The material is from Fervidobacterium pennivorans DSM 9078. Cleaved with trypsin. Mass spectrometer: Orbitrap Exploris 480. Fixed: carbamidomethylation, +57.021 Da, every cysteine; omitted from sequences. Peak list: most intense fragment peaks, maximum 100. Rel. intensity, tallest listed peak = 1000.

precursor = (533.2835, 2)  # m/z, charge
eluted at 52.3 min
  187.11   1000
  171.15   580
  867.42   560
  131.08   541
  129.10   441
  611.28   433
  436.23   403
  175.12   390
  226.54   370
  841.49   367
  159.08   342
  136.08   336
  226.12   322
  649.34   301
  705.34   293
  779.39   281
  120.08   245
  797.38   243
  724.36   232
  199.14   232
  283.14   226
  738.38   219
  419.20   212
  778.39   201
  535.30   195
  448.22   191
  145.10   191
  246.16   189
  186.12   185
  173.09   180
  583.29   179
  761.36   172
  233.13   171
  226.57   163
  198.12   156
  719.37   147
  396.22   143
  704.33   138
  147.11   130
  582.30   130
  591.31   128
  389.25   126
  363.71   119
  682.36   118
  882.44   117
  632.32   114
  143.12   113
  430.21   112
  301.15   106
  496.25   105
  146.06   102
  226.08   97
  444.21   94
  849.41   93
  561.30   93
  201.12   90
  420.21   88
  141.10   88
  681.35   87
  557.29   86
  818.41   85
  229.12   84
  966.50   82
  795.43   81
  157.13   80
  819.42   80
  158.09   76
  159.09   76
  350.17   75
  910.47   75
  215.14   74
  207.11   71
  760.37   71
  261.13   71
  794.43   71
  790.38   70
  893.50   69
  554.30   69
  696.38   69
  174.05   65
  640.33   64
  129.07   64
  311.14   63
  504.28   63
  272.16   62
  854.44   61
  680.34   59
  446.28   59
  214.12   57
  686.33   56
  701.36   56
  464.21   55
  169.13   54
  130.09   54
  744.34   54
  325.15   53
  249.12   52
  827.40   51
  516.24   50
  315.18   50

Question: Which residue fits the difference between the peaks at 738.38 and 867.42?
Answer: Delta = 129.04; match: glutamate (E) (residue mass 129.04).

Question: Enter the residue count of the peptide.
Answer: 9 amino acid residues.

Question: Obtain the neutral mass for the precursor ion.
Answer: Subtract 1.00728 from the m/z and multiply the result by 2: 1064.552 Da.

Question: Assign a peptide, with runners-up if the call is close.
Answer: VVEFSDTLR (secure, 99%)

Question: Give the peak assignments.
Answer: 175.12 is y1 | 389.25 is y3 | 504.28 is y4 | 591.31 is y5 | 738.38 is y6 | 867.42 is y7 | 966.50 is y8 | 199.14 is b2 | 158.09 is y1-NH3 | 849.41 is y7-H2O | 171.15 is a2 | 120.08 is immonium F

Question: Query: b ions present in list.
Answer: b2.